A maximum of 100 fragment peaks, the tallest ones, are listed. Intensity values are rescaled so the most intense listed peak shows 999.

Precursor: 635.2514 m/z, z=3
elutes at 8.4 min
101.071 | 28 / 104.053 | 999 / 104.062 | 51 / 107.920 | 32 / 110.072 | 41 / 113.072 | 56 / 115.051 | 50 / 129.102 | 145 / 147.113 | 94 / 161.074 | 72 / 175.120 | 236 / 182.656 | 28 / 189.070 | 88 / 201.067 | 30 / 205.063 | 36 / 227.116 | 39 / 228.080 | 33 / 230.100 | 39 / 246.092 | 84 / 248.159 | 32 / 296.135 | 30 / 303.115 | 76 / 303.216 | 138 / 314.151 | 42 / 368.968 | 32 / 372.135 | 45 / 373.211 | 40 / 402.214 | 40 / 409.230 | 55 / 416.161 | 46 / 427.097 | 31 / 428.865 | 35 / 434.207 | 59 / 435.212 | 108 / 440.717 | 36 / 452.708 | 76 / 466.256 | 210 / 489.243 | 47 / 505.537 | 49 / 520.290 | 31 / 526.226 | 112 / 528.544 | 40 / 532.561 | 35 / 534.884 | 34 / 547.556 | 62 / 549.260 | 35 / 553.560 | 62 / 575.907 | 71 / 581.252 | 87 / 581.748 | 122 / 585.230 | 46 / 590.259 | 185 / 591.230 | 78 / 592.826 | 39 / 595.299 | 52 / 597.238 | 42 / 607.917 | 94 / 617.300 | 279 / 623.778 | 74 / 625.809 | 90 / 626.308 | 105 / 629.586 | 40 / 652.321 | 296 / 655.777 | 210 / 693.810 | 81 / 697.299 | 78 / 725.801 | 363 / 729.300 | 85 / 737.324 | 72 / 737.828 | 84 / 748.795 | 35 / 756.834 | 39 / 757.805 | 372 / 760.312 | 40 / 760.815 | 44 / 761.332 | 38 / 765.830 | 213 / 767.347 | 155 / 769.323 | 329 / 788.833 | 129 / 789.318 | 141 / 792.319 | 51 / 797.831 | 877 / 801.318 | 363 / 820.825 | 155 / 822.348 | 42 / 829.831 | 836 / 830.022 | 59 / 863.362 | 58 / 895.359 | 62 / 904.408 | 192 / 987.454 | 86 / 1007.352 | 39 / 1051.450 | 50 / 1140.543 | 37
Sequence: GGMGSGM[Oxidation]MQM[Oxidation]HDGEGPHR [95%]
PTMs: oxidation on M7 and oxidation on M10 | Elemental formula: C72H114N26O27S4 | Theoretical neutral mass: 1902.7230 Da | Error: +4.9 ppm | Protein: Zinc resistance-associated protein homolog (DVU_3384, Q725P0) | Location: 152-169 | Organism: Nitratidesulfovibrio vulgaris | Precursor neutral mass: 1902.732 Da | Stretches of unproven order: P16-H17
Assigned peaks:
  101.071 imm. Q
  104.053 imm. M
  110.072 imm. H
  115.051 b2
  161.074 int GM-CO
  175.120 y1
  189.070 int GM
  205.063 int GM[Oxidation]
  228.080 b3-H2O
  246.092 b3
  303.115 b4
  372.135 b5-H2O
  409.230 y3
  452.708 y8 2+
  466.256 y4
  526.226 y9 2+
  553.560 y15 3+
  581.252 y10-H2O 2+
  581.748 y10-NH3 2+
  590.259 y10 2+
  595.299 y5
  597.238 y16 3+
  623.778 y11-CH4SO 2+
  629.586 parent-NH3 3+
  652.321 y6
  655.777 y11 2+
  697.299 y12-CH4SO 2+
  725.801 y13-CH4SO 2+
  729.300 y12 2+
  748.795 y13-H2O 2+
  757.805 y13 2+
  767.347 y7
  769.323 y14-CH4SO 2+
  792.319 y14-H2O 2+
  797.831 y15-CH4SO 2+
  801.318 y14 2+
  820.825 y15-H2O 2+
  829.831 y15 2+
  895.359 y16 2+
  904.408 y8
  1051.450 y9

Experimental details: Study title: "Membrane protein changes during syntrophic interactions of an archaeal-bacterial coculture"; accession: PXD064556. Species listed for the study: Nitratidesulfovibrio vulgaris str. Hildenborough and Methanococcus maripaludis S2. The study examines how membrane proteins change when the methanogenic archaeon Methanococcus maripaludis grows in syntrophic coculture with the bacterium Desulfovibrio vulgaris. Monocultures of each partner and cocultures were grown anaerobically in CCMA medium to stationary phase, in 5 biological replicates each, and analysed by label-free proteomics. Recorded for this sample: material: whole cells; medium: CCMA medium, anaerobic, 37 °C; time: stationary phase. Protein digestion was performed with trypsin. The instrument in this experiment was Orbitrap Exploris 480; ions were fragmented by HCD.